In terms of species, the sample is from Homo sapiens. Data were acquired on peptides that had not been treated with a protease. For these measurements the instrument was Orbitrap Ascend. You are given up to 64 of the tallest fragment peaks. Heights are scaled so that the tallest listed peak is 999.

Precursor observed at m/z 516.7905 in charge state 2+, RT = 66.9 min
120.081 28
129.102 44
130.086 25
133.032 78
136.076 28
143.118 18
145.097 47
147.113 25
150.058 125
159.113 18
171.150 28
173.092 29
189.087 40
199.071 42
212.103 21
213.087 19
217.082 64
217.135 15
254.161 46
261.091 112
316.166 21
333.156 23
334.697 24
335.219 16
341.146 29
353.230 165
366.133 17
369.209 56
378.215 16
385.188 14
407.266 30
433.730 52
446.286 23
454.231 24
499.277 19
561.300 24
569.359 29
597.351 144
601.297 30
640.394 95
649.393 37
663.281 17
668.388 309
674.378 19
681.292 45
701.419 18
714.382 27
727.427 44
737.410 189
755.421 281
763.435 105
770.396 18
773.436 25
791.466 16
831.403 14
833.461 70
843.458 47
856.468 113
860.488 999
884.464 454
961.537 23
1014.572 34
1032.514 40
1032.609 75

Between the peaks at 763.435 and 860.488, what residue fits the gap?
Difference 97.053, in line with proline (P) (residue mass 97.053).

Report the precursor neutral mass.
M = (m/z − 1.00728) × 2 = 1031.566 Da.

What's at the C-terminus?
Lysine, i.e. K.

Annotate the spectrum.
147.11  y1
407.27  y3
649.39  y5
763.44  y6
860.49  y7
961.54  y8
173.09  b2
129.10  y1-H2O
130.09  y1-NH3
843.46  y7-NH3
145.10  a2
341.15  int. PNE
454.23  int. PNEI
601.30  int. PNEIF
714.38  int. PNEIFL
120.08  imm. F

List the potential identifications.
1. ATPNEIFLK, probability 99%
Further peaks fit a co-eluting peptide: RPVPFASEM, charge 2, m/z 517.26; its peaks: y1 150.06, b2 254.16, b3 353.23, y3 366.13, b5 597.35, b6 668.39, y6 681.29, b7 755.42, b8 884.46